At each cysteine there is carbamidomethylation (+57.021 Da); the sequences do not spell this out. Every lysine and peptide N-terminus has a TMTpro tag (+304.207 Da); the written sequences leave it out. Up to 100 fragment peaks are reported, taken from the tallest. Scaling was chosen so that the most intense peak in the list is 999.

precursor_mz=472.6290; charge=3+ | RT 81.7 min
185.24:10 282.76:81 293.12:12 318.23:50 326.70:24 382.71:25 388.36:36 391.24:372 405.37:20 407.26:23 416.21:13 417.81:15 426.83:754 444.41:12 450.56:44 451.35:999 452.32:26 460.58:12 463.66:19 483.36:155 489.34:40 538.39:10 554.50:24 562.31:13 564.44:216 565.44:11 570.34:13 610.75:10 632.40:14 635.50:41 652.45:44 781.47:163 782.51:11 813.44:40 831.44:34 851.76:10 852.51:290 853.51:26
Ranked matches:
#1 ALYEALK, probability 0.50
#2 ALYEAIK, probability 0.50
Annotation, assuming the first: 282.76 [y2++] | 318.23 [y3++] | 326.70 [b3++] | 391.24 [b4++] | 426.83 [b5++] | 451.35 [y1] | 452.32 [y1 13C] | 483.36 [b6++] | 489.34 [b2] | 564.44 [y2] | 565.44 [y2 13C] | 635.50 [y3] | 652.45 [b3] | 781.47 [b4] | 782.51 [b4 13C] | 852.51 [b5] | 853.51 [b5 13C]

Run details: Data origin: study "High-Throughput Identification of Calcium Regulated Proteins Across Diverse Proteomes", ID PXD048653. The sample is from Homo sapiens. Sample details: strain: HEK293T; material: cell lysate, soluble fraction after heating; treatment: thermal gradient 42-62 °C (PISA); fraction: 2. The protease used was trypsin. Instrument: Orbitrap Eclipse (fragmentation by CID). Fragments were measured at unit resolution, so match them within 0.5 m/z.